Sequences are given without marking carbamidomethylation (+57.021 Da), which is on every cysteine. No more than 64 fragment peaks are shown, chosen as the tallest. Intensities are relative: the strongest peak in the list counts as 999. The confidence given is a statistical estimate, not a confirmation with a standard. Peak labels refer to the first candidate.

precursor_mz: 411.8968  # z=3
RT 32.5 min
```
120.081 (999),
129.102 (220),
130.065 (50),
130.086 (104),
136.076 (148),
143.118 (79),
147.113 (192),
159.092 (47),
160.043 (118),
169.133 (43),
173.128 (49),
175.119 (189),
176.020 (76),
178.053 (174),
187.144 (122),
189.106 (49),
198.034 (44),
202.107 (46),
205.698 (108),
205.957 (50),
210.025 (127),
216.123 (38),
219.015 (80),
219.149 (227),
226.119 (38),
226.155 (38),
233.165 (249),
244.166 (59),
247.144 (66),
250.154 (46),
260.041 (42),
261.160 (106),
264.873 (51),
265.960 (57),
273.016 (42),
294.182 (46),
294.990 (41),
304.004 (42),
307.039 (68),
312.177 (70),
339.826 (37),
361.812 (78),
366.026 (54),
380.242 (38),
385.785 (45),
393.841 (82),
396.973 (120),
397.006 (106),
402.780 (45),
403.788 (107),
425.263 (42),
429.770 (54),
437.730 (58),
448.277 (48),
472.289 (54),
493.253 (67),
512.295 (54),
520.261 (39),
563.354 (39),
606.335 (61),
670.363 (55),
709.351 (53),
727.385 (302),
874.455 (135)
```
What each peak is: 175.119 [y(1)], 312.177 [y(2)], 425.263 [y(3)], 512.295 [y(4)], 670.363 [y(6)], 727.385 [y(7)], 874.455 [y(8)], 437.730 [y(8)(2+)], 261.160 [b(2)], 233.165 [a(2)], 120.081 [imm. F]
Candidate sequences:
  LFVFGGTSIHR: 0.99
Chemical formula: C58H88N16O14; Share of listed intensity explained: 36%; From protein: Kelch-like protein 25 (KLHL25, Q9H0H3); Neutral mass: 1232.669 Da

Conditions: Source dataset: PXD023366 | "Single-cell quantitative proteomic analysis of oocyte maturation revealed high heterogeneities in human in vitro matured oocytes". The sample was taken from Homo sapiens. Sample conditions: material: oocyte (single cell); time: germinal vesicle stage; treatment: none (immature). For digestion, trypsin was used. Precursors were fragmented using HCD; instrument: Q Exactive HF.